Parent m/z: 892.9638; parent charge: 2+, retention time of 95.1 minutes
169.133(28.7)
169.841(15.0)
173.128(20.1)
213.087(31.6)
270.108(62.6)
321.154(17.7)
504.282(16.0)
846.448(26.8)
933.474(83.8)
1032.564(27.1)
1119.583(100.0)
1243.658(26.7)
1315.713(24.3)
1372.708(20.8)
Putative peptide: SLPDGPVSVSGWVETVR
How sure: 90%
Theoretical neutral mass: 1783.9105 Da; Matched intensity: 82%; Cleavages seen: 7 of 16; Residues whose order the peaks leave open: S1-D4, P6-V7, G11-V13, E14-R17
Matched peaks:
- y4+, 504.282
- y7+, 846.448
- y8+, 933.474
- y9+, 1032.564
- y10+, 1119.583
- y12+, 1315.713
- y13+, 1372.708
- a2+, 173.128
- int PD, 213.087
- int PDG, 270.108

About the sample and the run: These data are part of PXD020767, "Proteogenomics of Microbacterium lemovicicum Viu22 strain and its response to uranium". Organism(s): Microbacterium sp. LEw-1055. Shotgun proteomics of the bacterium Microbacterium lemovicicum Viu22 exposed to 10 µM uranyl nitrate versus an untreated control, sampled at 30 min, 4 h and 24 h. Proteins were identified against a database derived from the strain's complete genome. Digestion of the proteins employed trypsin. Note that the instrument was Q Exactive HF.